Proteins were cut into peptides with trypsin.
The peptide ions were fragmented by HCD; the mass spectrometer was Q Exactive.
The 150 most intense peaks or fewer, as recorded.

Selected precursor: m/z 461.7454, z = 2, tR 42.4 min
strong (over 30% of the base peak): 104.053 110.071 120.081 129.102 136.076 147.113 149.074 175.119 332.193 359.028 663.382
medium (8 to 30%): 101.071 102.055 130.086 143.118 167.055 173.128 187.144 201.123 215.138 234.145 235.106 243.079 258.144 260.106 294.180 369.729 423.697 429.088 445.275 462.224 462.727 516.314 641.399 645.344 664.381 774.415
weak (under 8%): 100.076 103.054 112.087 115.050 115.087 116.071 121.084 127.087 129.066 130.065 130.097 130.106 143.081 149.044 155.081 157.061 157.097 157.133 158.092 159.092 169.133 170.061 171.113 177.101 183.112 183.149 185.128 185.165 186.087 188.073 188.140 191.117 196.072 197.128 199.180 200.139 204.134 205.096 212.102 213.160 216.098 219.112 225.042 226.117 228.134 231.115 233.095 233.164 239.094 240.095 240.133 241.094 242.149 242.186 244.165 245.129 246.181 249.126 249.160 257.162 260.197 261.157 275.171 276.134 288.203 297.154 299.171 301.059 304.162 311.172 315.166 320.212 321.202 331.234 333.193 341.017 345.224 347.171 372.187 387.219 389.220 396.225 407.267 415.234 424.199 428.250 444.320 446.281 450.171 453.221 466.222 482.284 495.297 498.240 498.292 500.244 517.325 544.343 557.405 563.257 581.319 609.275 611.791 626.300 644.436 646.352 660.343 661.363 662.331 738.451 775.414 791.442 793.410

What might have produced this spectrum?
MQFALGQK (confidence 0.99)

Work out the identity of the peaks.
104.05: imm. M, 120.08: imm. F, 129.10: y1-H2O, 147.11: y1, 663.38: y6, 332.19: y3, 130.09: y1-NH3, 101.07: imm. Q, 260.11: b2, 445.28: y4, 516.31: y5, 664.38: y6 iso1, 774.42: y7-NH3, 243.08: b2-NH3, 258.14: y2-NH3, 315.17: y3-NH3, 775.41: y7-NH3 iso1, 299.17: internal-LGQ, 242.15: internal-ALG, 121.08: imm. F iso1, 396.23: y7²⁺, 791.44: y7, 257.16: y2-H2O, 275.17: y2, 333.19: y3 iso1, 446.28: y4 iso1, 428.25: y4-NH3, 389.22: internal-FALG, 347.17: internal-QFA

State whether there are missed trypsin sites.
It has none.